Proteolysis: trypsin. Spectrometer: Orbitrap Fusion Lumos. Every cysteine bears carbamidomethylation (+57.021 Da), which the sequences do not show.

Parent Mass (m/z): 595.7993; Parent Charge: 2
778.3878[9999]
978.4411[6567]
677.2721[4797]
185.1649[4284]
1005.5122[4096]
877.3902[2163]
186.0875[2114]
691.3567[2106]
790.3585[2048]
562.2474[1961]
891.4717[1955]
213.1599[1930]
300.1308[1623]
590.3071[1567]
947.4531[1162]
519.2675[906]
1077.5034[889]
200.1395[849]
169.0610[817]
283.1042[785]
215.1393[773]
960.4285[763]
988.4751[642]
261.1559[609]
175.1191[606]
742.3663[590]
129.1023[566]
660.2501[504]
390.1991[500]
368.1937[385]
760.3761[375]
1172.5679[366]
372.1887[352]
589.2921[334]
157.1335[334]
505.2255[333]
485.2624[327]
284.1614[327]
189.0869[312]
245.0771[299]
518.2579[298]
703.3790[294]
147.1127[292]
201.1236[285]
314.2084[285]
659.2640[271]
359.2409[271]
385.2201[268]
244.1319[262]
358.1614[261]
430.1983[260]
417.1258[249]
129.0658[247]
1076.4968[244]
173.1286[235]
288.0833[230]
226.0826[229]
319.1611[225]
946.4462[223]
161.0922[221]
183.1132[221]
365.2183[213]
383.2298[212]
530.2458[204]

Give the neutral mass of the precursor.
M = (m/z − 1.00728) × 2 = 1189.584 Da.

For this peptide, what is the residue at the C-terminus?
That is arginine (R).

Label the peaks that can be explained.
y_1 +R 175.1191
y_3 +AL 359.2409
y_4 +C 519.2675
y_5 +A 590.3071
y_6 +T 691.3567
y_7 +S 778.3878
y_8 +I 891.4717
y_9 +N 1005.5122
b_2 +GQ 186.0875
b_3 +N 300.1308
y_7-H2O 760.3761
b_2-NH3 169.0610
b_3-NH3 283.1042
int ST-CO 161.0922
int IS-CO 173.1286
int IS-H2O 183.1132
int ST 189.0869
int IS 201.1236

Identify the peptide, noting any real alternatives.
GQNISTACALR
Assignment confidence: secure, 99%

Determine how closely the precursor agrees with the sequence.
Calculation gives m/z 595.8010, hence an error of -2.8 ppm.